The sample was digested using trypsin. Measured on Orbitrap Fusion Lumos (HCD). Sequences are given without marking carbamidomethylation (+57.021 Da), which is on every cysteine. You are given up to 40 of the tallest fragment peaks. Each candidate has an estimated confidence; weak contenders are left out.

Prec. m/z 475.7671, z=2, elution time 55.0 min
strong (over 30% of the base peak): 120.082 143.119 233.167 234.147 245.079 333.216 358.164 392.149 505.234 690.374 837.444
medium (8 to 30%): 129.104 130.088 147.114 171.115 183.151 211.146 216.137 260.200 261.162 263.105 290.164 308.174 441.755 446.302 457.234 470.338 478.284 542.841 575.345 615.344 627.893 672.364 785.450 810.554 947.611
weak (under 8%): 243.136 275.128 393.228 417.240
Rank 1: IFDELVSK
Confidence: 99%
Formula: C44H71N9O14
Calculated monoisotopic mass: 949.5120 Da
Mass error: +8.0 ppm
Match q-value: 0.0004
Measured neutral mass: 949.520 Da
Residues the ladder does not order: none
Fragment matches: 120.082 (F immonium), 129.104 (y1-18), 130.088 (y1-17), 147.114 (y1), 216.137 (y2-18), 233.167 (a2), 234.147 (y2), 243.136 (internal-EL), 245.079 (internal-DE), 261.162 (b2), 263.105 (internal-FD), 333.216 (y3), 358.164 (internal-DEL), 392.149 (internal-FDE), 446.302 (y4), 457.234 (internal-DELV), 505.234 (b4), 575.345 (y5), 672.364 (y6-18), 690.374 (y6), 837.444 (y7)
Apparently also in the isolation window: GIGIHHGGLLPILK (3+), giving 171.115 (b2), 260.200 (y2), 470.338 (y4), 478.284 (b5), 615.344 (b6), 810.554 (y8), 947.611 (y9)